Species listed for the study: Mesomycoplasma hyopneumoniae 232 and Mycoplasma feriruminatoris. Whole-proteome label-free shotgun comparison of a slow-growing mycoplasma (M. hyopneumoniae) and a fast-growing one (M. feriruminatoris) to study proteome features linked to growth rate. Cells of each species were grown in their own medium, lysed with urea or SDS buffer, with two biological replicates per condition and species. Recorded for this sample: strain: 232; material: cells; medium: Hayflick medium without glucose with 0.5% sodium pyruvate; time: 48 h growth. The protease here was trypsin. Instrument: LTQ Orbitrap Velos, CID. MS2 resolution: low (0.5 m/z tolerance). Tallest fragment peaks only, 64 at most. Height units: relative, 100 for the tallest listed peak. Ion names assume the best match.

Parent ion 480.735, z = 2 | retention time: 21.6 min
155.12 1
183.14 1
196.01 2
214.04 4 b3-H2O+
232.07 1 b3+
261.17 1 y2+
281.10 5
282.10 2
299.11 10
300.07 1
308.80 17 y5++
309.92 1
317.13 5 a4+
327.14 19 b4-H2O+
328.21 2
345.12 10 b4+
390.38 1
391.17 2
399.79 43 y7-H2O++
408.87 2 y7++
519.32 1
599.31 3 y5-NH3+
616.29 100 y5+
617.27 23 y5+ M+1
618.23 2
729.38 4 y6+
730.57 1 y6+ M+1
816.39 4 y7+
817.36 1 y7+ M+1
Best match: GSSIPEENK (99%)
Modifications: none
Elemental formula: C39H65N11O17
Theoretical neutral mass: 959.4560 Da
Bonds covered: 4 of 8
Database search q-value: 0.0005
Protein match: P146 adhesin like-protein, p97 paralog (p146, Q5ZZM3)
Location: 1002-1010
Protein's organism: Mesomycoplasma hyopneumoniae
Observed mass: 959.455 Da
Residues whose order the peaks leave open: G1-S2, P5-E7, N8-K9